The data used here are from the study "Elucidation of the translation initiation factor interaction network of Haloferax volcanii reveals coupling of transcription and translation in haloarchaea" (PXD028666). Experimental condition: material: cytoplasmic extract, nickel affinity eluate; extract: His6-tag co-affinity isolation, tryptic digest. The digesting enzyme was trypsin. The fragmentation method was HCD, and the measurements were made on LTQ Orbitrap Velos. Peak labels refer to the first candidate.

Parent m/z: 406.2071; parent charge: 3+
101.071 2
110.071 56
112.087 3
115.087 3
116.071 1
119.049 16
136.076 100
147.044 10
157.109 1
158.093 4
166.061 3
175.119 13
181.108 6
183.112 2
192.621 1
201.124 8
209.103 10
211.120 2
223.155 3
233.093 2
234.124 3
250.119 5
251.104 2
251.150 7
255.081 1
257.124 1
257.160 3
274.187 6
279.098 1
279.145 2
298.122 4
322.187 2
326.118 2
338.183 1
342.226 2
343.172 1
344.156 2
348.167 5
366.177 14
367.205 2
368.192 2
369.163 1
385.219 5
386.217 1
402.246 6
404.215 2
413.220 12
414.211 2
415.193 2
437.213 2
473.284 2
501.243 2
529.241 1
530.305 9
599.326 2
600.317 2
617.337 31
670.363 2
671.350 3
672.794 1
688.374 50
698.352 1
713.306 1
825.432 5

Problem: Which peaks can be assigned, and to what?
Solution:
101.071  imm Q
110.071  imm H
112.087  imm R-NH3
136.076  imm Y
157.109  y1-H2O
158.093  y1-NH3
175.119  y1
181.108  int HA-CO
209.103  int HA
223.155  int LH-CO
251.104  a2
251.150  int LH
257.124  int GAQ
257.160  y2-NH3
274.187  y2
279.098  b2
322.187  int LHA
344.156  b6²⁺
366.177  int DLH
385.219  y3-NH3
402.246  y3
404.215  y8-H2O²⁺
413.220  y8²⁺
437.213  int DLHA
473.284  y4
501.243  a4
529.241  b4
530.305  y5
599.326  y6-H2O
617.337  y6
670.363  y7-H2O
671.350  y7-NH3
688.374  y7
825.432  y8

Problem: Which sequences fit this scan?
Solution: YDLHASGAQVR
ID confidence: confident
Other contenders: n/a

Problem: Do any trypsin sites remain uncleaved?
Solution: No site was missed.

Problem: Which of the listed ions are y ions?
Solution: y1, y2, y3, y4, y5, y6, y7 and y8.

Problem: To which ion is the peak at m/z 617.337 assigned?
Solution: m/z 617.337 = y6; the last 6 residues (SGAQVR), charge 1+.